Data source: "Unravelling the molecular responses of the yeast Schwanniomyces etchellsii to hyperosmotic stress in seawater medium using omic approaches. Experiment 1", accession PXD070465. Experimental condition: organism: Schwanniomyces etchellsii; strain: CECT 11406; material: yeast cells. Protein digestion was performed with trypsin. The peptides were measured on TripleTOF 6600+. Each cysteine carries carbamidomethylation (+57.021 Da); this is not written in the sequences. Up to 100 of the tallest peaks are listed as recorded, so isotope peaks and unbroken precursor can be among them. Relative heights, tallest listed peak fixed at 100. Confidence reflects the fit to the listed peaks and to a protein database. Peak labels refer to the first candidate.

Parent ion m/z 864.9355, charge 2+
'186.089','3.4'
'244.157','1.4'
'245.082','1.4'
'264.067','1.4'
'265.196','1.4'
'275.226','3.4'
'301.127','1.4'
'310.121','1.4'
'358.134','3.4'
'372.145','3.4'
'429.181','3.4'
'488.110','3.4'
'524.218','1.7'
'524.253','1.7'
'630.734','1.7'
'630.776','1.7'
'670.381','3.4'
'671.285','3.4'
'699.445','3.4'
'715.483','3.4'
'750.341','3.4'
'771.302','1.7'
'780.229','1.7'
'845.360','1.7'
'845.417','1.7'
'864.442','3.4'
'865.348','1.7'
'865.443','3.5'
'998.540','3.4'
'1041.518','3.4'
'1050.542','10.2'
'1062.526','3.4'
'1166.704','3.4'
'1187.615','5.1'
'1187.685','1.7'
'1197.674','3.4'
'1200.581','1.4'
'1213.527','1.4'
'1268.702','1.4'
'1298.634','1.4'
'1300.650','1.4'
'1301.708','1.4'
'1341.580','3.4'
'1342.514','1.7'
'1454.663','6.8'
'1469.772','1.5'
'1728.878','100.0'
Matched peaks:
- y9, 1050.542
- y10 +H, 1187.615
- b2 +AN, 186.089
- b4 +DQ, 429.181
- b12, 1341.580
- b12^2, 671.285
- b13 +I, 1454.663
- b5-H2O, 524.253
Suggested sequence: ANDQIHSMTVDEIKK [probable, 90%]
Mods: none
Precursor error: +3.0 ppm
Explained intensity: 17%
Bond coverage: 6 of 14
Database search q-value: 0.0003
Precursor neutral mass: 1727.856 Da
Order not fixed by the main ion series: A1-N2, D3-Q4, S7-E12